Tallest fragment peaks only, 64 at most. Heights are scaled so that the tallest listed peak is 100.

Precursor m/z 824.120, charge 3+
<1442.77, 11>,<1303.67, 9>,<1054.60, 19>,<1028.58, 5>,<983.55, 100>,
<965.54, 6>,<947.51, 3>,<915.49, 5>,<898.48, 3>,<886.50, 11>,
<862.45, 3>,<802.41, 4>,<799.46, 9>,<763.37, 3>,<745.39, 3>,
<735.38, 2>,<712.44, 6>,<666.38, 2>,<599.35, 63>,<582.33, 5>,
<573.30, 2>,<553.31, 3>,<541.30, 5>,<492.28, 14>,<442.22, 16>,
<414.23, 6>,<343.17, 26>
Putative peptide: no peptide assigned

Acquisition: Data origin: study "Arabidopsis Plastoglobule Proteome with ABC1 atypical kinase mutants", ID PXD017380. The sample is from Arabidopsis thaliana. The peptides result from digestion with trypsin. Acquisition was done on Q Exactive.